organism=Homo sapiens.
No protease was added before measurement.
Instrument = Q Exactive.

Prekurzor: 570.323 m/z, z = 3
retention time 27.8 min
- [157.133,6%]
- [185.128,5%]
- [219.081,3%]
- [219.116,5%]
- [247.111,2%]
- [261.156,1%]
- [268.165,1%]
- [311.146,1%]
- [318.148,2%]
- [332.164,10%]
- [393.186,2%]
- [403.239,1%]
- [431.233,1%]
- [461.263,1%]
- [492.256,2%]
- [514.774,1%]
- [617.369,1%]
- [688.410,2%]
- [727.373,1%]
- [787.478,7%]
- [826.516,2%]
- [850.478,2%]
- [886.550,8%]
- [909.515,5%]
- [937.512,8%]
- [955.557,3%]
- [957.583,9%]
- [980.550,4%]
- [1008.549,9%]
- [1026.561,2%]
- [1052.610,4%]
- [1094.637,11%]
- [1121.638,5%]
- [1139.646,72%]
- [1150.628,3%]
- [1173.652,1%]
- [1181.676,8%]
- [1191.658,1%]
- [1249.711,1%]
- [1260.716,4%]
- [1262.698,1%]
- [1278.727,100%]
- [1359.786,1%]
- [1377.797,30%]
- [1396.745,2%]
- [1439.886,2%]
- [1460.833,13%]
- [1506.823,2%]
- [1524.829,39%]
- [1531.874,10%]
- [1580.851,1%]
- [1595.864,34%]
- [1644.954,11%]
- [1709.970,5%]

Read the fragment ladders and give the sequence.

The 3+ precursor ion, m/z 570.323, has neutral mass 1707.947 Da.

Stepping through the y ions from the C-terminus, beginning from water plus a proton (19.018):
y 261.156: +242.138 = possibly E + L/I, or K + N
y 617.369: +356.213 = an unread stretch
y 688.410: +71.041 = A
y 787.478: +99.068 = V
y 886.550: +99.072 = V
y 957.583: +71.033 = A
y 1094.637: +137.054 = H
y 1181.676: +87.039 = S
y 1278.727: +97.051 = P
y 1377.797: +99.070 = V
y 1524.829: +147.032 = M(+15.99)
y 1595.864: +71.035 = A
MH+ exceeds the last y ion by 113.09, corresponding to L/I

Beginning at a proton (1.007), read the b ions from the N-terminus:
b2 185.128: +184.121 = possibly A + L/I
b3 332.164: +147.036 = M(+15.99)
b4 431.233: +99.069 = V

Putting the steps together: LAM[+15.9949]VPSHAVVA[356.213][242.138]. This is not a full sequence. Leu and Ile weigh the same, so both are written L.

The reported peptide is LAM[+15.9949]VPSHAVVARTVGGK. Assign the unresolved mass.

- RTV: calculated 356.217, observed 356.213
- GGK: calculated 242.138, observed 242.138
The whole peptide comes to 1707.945 Da, against 1707.947 measured.

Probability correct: 99%
Matched peaks: a2 157.13, b2 185.13, AM[+15.9949] internal 219.08, M[+15.9949]V-CO internal 219.12, M[+15.9949]V internal 247.11, y3 261.16, b3-CH4SO 268.17, AM[+15.9949]V internal 318.15, b3 332.16, PSHA internal 393.19, a4 403.24, b4 431.23, PSHAV internal 492.26, y6 617.37, y7 688.41, y8 787.48, y9 886.55, y10 957.58, y11 1094.64, y12 1181.68, y13-H2O 1260.72, y13 1278.73, y14-H2O 1359.79, y14 1377.80, y15-CH4SO 1460.83, y15-H2O 1506.82, y15 1524.83, y16-CH4SO 1531.87, y16 1595.86